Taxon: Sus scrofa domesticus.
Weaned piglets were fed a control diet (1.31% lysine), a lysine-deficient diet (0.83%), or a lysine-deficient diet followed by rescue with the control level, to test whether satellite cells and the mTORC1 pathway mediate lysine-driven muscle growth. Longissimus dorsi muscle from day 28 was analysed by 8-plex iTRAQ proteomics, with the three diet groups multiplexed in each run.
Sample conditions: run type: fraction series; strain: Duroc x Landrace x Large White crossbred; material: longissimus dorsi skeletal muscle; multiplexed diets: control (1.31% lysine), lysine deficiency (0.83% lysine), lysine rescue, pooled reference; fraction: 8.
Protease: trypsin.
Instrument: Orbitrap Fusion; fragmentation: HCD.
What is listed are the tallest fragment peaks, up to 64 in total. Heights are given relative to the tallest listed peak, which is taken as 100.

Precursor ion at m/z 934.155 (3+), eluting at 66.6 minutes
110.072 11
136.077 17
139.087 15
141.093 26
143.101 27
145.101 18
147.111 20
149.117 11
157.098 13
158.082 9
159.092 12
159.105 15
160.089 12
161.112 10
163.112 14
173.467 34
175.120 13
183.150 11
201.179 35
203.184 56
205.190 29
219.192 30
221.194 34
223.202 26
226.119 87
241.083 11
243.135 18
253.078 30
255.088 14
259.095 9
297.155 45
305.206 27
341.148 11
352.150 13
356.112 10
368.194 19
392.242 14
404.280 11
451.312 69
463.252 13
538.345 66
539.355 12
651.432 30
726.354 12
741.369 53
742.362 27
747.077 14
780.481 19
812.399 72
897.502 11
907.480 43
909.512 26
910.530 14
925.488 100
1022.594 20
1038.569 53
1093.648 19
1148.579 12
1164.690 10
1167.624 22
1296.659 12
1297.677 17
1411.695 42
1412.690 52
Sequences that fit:
  [+304.2054]-SFSDALIEEDPQAALEELSK[+304.2054] [high]
PTMs: an iTRAQ 8-plex tag on the N-terminus and an iTRAQ 8-plex tag on K20; Elemental formula: C109[13C]14H198N28[15N]2O43; Theoretical neutral mass: 2799.4639 Da; Share of listed intensity explained: 53%; Cleavages seen: 16 of 19; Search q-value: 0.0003; Order not shown by the fragments: F2-D4, P11-Q12
Peaks accounted for: 451.312 -> y1 +K[+304.2054], 538.345 -> y2 +S, 651.432 -> y3 +L, 780.481 -> y4 +E, 909.512 -> y5 +E, 1022.594 -> y6 +L, 1093.648 -> y7 +A, 1164.690 -> y8 +A, 392.242 -> b1 +[+304.2054]-S, 741.369 -> b4 +FSD, 812.399 -> b5 +A, 925.488 -> b6 +L, 1038.569 -> b7 +I, 1167.624 -> b8 +E, 1296.659 -> b9 +E, 1411.695 -> b10 +D, 907.480 -> b6-18, 226.119 -> internal-PQ, 297.155 -> internal-PQA, 368.194 -> internal-PQAA, 1412.690 -> b10 iso1